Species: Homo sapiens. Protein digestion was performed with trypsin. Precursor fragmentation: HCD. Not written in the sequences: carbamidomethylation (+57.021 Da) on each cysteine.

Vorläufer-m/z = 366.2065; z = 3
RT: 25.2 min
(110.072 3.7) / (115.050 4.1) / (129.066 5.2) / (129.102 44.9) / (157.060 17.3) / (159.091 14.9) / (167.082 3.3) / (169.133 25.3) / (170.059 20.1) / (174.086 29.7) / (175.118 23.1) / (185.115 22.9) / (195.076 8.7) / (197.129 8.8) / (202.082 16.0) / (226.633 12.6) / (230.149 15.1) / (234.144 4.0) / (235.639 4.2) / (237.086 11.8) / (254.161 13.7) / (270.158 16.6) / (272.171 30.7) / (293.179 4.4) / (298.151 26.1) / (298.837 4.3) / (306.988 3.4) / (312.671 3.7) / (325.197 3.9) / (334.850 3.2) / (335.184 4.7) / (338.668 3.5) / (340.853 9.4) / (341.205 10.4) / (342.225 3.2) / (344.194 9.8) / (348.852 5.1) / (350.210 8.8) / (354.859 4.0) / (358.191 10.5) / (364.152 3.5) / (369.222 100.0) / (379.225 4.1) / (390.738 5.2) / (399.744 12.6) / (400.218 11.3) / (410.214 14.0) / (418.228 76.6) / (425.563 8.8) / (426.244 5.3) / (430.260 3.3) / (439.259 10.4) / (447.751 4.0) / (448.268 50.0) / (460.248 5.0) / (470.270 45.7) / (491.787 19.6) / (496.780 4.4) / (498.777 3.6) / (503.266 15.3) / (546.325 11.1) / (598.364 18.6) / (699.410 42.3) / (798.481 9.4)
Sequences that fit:
  NSPVTKTPPR (high, 99%)
Mods: none | Precursor mass error: -5.4 ppm | Share of listed intensity explained: 56% | Backbone bonds with an ion: 9 of 9 | Species: Homo sapiens | Observed mass: 1095.598 Da
Annotated peaks:
internal-PV-CO: 169.133
a2: 174.086
y1: 175.118
y3++: 185.115
internal-PV: 197.129
b2: 202.082
y4-H2O++: 226.633
internal-TK: 230.149
y4++: 235.639
y2-H2O: 254.161
y2: 272.171
y6-H2O++: 341.205
y6++: 350.210
y3: 369.222
y7-H2O++: 390.738
y7++: 399.744
y8-H2O++: 439.259
y8++: 448.268
y4: 470.270
y9++: 491.787
y5: 598.364
y6: 699.410
y7: 798.481